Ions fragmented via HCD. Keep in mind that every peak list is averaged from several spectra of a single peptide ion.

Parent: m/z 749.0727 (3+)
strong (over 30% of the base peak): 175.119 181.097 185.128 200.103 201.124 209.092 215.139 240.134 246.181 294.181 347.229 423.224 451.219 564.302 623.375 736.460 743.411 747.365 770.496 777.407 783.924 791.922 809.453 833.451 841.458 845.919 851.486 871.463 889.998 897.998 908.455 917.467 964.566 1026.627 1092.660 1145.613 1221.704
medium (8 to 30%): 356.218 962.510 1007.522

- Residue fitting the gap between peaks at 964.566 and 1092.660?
  The peaks are 128.094 apart, matching lysine (K) with residue mass 128.095.

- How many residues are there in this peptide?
  The peptide has 19 residues.

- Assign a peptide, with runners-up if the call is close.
  Q(pyro)PLELVDM(ox)VEKLDLYITVK, confident, 99%

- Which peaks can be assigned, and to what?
  181.097 [a2], 201.124 [int(TV)], 209.092 [b2], 215.139 [int(IT)], 246.181 [y2], 294.181 [a3], 347.229 [y3], 356.218 [int(LEL)], 423.224 [a4], 451.219 [b4], 564.302 [b5], 623.375 [y5], 736.460 [y6], 791.922 [y13 2+], 809.453 [y14-CH4SO 2+], 841.458 [y14 2+], 851.486 [y7], 897.998 [y15 2+], 964.566 [y8], 1092.660 [y9], 1221.704 [y10]

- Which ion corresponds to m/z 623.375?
  The peak at m/z 623.375 is assigned to y5, which represents the last 5 residues (YITVK), charge 1+.